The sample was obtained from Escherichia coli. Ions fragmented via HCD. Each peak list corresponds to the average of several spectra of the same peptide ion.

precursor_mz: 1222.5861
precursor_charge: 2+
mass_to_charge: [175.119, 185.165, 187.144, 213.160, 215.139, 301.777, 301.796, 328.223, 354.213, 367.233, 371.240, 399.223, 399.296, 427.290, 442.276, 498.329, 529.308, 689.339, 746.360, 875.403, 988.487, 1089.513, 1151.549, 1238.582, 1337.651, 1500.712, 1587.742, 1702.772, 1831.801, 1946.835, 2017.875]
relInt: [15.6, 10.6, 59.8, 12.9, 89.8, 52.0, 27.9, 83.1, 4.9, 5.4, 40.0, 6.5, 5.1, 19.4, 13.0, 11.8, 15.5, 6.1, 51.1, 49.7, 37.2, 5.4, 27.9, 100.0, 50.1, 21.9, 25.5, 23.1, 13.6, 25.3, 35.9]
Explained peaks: [(175.119, "y1"), (185.165, "internal LV-CO"), (187.144, "a2"), (213.160, "internal LV"), (215.139, "b2"), (328.223, "b3"), (354.213, "y3-NH3"), (371.240, "y3"), (399.223, "internal LVAD"), (399.296, "a4"), (427.290, "b4"), (442.276, "y4"), (498.329, "b5"), (529.308, "y5"), (689.339, "y6"), (746.360, "y7"), (875.403, "y8"), (988.487, "y9"), (1089.513, "b10-H2O"), (1151.549, "y10"), (1238.582, "y11"), (1337.651, "y12"), (1500.712, "y13"), (1587.742, "y14"), (1702.772, "y15"), (1831.801, "y16"), (1946.835, "y17"), (2017.875, "y18")]
Plausible peptides: {"TILVADEDSYVSYIEGC[+57.0215]SAPVR": "99%"}
Mods: carbamidomethylation on C17
Monoisotopic mass: 2443.1577 Da
Intensity explained: 91%
Bond coverage: 19 of 21
Protein: Iron-sulfur cluster assembly protein SufB (sufB, P77522)
Residues: 238-259
Residues the ladder does not order: T1-I2, P20-V21